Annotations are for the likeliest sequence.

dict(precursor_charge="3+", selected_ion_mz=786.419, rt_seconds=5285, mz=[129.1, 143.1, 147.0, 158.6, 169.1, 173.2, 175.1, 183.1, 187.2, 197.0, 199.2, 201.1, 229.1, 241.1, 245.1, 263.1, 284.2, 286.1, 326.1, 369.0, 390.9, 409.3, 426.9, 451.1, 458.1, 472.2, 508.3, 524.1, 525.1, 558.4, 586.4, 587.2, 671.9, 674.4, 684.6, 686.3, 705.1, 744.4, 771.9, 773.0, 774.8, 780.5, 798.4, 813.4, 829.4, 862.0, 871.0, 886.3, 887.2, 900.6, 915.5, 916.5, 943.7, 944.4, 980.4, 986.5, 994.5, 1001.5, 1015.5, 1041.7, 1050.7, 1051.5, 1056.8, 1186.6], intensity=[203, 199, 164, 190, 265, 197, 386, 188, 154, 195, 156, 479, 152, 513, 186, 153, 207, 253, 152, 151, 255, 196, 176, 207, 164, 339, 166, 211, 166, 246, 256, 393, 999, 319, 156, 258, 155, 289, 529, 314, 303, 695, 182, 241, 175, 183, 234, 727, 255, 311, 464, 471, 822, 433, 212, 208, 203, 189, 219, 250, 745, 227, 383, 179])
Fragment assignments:
- y1 +R, 175.1
- y6, 558.4
- y8 +SV, 744.4
- y10 +LE, 986.5
- y12 +AE, 1186.6
- y13^2+ +R, 671.9
- y16^2+ +LSD, 829.4
- y17^2+ +L, 886.3
- y18^2+ +D, 943.7
- y19^2+ +D, 1001.5
- y20^2+ +V, 1050.7
- b4, 472.2
- b5 +D, 587.2
- b7 +LL, 813.4
- b9 +SD, 1015.5
- b9^2+, 508.3
- b10^2+ +R, 586.4
- b12^2+ +AE, 686.3
- b12^3+, 458.1
- b16^2+, 900.6
- b20^2+, 1056.8
- y2-17, 229.1
- y3-17, 286.1
- y20-18^2+, 1041.7
- b2-17, 241.1
- b14-18^2+, 798.4
- precursor-18^3+, 780.5
Candidate: TRVDDLLSDRAELESVLAAGAR
Estimated probability: 0.99
Modified residues: none; Calculated monoisotopic mass: 2356.2347 Da; Explained intensity: 52%; Cleavages seen: 13 of 21; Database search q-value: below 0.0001; Source protein: Tryptophan--tRNA ligase (trpS, A0QSZ6); Location: 293-314; Species: Mycolicibacterium smegmatis; Order not shown by the fragments: T1-R2, S8-D9, A11-E12, L13-E14, S15-V16, L17-G20

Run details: The analysed material came from Mycolicibacterium smegmatis. Experimental condition: material: whole cells; medium: Middlebrook 7H9; time: mid-exponential phase (OD600 0.8); genotype: nagA deletion mutant. Proteins were cut into peptides with trypsin. Spectrometer: Orbitrap Fusion. Fragments were measured at unit resolution, so match them within 0.5 m/z.